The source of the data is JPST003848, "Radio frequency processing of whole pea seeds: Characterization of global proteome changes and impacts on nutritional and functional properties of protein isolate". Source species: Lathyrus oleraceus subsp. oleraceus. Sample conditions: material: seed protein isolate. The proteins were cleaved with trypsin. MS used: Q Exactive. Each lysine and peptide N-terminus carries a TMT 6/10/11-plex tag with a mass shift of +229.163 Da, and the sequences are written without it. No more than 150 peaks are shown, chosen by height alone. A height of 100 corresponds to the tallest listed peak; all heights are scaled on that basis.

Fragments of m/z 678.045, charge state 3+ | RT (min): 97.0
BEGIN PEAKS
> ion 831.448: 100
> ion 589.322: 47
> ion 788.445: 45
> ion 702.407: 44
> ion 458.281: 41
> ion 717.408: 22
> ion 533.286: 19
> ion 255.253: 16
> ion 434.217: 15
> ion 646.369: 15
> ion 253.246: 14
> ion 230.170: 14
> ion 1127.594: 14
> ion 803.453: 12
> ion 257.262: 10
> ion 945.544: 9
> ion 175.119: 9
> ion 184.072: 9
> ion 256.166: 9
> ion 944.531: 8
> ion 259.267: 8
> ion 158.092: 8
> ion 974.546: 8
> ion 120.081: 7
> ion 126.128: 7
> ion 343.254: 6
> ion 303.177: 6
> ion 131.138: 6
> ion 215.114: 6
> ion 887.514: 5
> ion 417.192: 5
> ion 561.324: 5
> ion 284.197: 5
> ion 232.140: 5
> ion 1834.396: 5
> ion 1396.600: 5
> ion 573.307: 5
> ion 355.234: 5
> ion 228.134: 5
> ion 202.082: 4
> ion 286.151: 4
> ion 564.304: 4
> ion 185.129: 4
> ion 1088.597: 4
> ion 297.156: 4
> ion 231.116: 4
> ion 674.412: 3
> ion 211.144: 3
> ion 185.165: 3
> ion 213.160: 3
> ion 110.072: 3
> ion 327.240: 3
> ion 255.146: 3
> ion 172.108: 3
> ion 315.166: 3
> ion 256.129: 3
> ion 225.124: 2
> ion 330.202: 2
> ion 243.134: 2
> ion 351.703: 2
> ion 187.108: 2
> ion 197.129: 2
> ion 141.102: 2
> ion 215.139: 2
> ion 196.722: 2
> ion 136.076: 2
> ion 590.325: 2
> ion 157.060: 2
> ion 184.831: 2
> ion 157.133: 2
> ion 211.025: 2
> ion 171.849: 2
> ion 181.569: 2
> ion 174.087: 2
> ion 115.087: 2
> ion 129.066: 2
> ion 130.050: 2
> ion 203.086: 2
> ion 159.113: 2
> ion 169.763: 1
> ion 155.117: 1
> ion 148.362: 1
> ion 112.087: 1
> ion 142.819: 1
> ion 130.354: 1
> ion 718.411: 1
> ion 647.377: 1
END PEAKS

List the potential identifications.
1. IDMLEINSVAALVMAGR, very strong, 99%

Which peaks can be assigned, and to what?
ion	m/z
y1+	175.12
y2+	232.14
y3+	303.18
y4+	434.22
y5+	533.29
y6+	646.37
y7+	717.41
y8+	788.45
y9+	887.51
y10+	974.55
y11+	1088.60
b1+	343.25
b2+	458.28
b3+	589.32
b4+	702.41
b5+	831.45
b6+	944.53
y1-NH3+	158.09
y2-NH3+	215.11
y3-NH3+	286.15
y4-NH3+	417.19
b8-H2O+	1127.59
a3+	561.32
a4+	674.41
a5+	803.45
internal-AG	129.07
internal-AL-CO	157.13
internal-SV-CO	159.11
internal-NS-CO	174.09
internal-NS-H2O	184.07
internal-AL	185.13
internal-LV-CO	185.17
internal-SV	187.11
internal-NS	202.08
internal-MA	203.09
internal-LV	213.16
internal-LE-CO	215.14
internal-LE-H2O	225.12
internal-IN	228.13
internal-VM	231.12
internal-LE	243.13
internal-AAL	256.17
internal-ALV	284.20
internal-INS-H2O	297.16
internal-INS	315.17
internal-VAAL	355.23
imm. R-NH3	112.09
tag ion	230.17
reporter ion	126.13
reporter ion	131.14
b3+ isotope	590.33
y6+ isotope	647.38
y7+ isotope	718.41

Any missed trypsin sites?
Zero missed sites.

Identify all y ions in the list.
y1, y2, y3, y4, y5, y6, y7, y8, y9, y10 and y11.

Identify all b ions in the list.
b1, b2, b3, b4, b5 and b6.

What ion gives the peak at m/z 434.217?
The m/z 434.217 peak is y4+, meaning the last 4 residues (MAGR), charge 1+.